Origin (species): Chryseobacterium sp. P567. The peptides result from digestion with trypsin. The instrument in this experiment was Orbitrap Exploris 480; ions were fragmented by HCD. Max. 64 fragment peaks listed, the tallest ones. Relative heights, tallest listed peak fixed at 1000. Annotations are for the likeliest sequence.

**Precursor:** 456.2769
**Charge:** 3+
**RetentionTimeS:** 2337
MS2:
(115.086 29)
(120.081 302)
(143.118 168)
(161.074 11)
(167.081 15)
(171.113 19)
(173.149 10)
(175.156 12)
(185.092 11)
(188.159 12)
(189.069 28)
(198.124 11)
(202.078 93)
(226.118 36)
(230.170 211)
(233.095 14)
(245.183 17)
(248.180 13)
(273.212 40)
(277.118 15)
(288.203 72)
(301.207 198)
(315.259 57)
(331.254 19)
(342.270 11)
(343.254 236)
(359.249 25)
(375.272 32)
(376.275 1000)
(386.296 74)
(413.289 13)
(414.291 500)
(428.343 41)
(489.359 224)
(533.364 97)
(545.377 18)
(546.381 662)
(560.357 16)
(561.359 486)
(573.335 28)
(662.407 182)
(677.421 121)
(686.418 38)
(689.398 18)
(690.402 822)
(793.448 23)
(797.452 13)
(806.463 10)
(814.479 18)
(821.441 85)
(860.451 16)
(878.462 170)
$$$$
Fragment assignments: 120.081 = immonium F | 143.118 = int GI-CO | 161.074 = int MG-CO | 171.113 = int GI | 189.069 = int MG | 230.170 = intact tag | 245.183 = y(2)^2 | 273.212 = a(1) | 277.118 = int FE | 301.207 = b(1) | 359.249 = y(1)-NH3 | 376.275 = y(1) | 386.296 = a(2) | 414.291 = b(2) | 489.359 = y(2) | 533.364 = a(3) | 546.381 = y(3) | 561.359 = b(3) | 662.407 = a(4) | 677.421 = y(4) | 690.402 = b(4) | 793.448 = a(5) | 806.463 = y(5) | 821.441 = b(5) | 860.451 = b(6)-H2O | 878.462 = b(6)
Interpretation: [+229.1629]-ALFEMGIK[+229.1629]
ID confidence: very high
Elemental formula: C58[13C]8H109N11[15N]2O15S; Error: -0.5 ppm; Matched intensity: 86%; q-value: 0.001; Observed mass: 1365.809 Da; Residues the ladder does not order: none